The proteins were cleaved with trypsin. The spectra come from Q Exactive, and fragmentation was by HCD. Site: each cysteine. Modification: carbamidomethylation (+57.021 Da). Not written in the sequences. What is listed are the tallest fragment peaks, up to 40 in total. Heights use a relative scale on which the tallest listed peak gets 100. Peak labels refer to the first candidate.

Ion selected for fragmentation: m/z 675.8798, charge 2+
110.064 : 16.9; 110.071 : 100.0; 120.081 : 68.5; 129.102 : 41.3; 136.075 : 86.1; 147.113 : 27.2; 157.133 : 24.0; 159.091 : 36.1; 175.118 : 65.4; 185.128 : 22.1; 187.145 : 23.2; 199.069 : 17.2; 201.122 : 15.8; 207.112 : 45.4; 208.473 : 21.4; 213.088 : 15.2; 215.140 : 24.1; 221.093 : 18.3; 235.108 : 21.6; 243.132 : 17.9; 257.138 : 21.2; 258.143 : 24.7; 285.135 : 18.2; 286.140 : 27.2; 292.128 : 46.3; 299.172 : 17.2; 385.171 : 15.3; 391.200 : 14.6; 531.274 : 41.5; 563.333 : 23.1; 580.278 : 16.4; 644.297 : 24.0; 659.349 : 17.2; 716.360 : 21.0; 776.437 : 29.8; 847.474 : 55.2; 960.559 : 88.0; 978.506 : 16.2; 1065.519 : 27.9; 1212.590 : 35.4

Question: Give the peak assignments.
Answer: 960.56 y8, 136.08 imm. Y, 120.08 imm. F, 175.12 y1, 847.47 y7, 292.13 b3, 207.11 a2, 776.44 y6, 157.13 internal LA-CO, 563.33 y4, 185.13 internal LA, 235.11 b2, 221.09 internal YG, 299.17 internal LAN, 391.20 b4

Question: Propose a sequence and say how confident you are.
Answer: AYGVLANVFIQR (very high)